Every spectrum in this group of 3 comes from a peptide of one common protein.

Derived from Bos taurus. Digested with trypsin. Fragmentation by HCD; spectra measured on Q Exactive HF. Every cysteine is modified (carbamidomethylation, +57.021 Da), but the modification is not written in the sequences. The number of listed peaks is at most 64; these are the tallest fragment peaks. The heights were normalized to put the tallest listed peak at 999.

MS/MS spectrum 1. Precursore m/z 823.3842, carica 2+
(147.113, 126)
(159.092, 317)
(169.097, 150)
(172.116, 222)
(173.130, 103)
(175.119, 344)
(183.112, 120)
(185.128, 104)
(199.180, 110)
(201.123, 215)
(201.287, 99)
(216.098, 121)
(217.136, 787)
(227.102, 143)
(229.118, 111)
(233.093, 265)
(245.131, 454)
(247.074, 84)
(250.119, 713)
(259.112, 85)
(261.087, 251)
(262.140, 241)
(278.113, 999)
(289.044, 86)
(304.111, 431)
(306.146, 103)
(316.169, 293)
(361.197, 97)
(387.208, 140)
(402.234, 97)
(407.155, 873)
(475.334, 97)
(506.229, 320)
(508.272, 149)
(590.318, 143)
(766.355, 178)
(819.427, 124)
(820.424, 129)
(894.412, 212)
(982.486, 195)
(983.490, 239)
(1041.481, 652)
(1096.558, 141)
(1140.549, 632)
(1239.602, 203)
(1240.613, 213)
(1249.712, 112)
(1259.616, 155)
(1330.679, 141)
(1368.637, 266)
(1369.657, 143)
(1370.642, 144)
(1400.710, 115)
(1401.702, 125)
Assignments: 175.119 = y1, 361.197 = y2, 508.272 = y3, 766.355 = y5, 894.412 = y6, 1041.481 = y7, 1140.549 = y8, 1239.602 = y9, 1368.637 = y10, 278.113 = b2, 407.155 = b3, 506.229 = b4, 261.087 = b2-NH3, 250.119 = a2, 201.123 = int. EV-CO, 229.118 = int. EV, 159.092 = W immonium, 1240.613 = y9 13C
Rank 1: NYEVVFQEEFWR (0.99)

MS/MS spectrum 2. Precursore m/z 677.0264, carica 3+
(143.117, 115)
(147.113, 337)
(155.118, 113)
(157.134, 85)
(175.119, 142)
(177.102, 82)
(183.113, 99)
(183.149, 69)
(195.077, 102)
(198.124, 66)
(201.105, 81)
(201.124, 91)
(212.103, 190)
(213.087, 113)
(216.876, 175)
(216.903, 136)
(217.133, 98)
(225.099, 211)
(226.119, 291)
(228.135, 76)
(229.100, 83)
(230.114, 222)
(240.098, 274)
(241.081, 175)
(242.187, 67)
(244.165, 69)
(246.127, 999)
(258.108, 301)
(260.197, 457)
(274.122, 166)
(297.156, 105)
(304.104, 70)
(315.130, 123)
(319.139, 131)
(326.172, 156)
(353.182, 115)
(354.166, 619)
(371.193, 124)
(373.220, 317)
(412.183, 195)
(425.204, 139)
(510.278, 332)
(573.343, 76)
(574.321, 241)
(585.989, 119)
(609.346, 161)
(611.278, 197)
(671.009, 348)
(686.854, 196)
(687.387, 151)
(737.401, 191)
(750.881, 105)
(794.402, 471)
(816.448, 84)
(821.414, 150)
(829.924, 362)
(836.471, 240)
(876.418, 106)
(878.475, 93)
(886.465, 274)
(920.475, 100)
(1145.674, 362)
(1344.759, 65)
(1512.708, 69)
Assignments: 175.119 = y1, 373.220 = y3, 510.278 = y4, 609.346 = y5, 737.401 = y6, 836.471 = y7, 1145.674 = y10, 573.343 = y10(2+), 1344.759 = y12, 878.475 = y16(2+), 585.989 = y16(3+), 274.122 = b2, 246.127 = a2, 297.156 = int. PQA, 315.130 = int. QAD, 412.183 = int. PQAD, 611.278 = int. PQADQA
Rank 1: CLPQADQAPLVVQVHPTR (0.99)

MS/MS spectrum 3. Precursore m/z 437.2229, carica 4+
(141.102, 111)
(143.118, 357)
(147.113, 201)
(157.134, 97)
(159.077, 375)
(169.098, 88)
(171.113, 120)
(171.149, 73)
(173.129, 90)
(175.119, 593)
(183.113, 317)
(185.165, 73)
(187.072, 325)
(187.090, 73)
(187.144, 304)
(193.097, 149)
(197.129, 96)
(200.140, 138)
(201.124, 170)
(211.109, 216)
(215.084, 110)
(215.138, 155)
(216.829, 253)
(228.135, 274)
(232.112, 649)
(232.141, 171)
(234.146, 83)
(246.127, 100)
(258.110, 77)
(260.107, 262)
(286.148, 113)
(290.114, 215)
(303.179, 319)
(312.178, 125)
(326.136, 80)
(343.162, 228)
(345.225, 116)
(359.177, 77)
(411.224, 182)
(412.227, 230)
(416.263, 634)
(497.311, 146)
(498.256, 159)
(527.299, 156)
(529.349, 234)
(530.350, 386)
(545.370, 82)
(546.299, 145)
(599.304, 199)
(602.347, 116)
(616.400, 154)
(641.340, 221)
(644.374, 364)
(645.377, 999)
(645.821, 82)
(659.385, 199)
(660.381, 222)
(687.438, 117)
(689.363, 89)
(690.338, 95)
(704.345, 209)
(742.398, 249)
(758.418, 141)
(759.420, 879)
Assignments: 175.119 = y1, 312.178 = y2, 498.256 = y3, 599.304 = y4, 645.821 = y11(2+), 260.107 = b2, 359.177 = b3, 232.112 = a2
Rank 1: CVVPGQAHAQVTWHR (0.99)
Likely co-fragmented peptide: LNDLIQR, charge 2, m/z 436.25; its peaks: 228.135 = b2, 303.179 = y2, 343.162 = b3, 416.263 = y3, 529.349 = y4, 644.374 = y5, 758.418 = y6

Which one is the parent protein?
Basement membrane-specific heparan sulfate proteoglycan core protein (HSPG2, A0AAA9TDR0).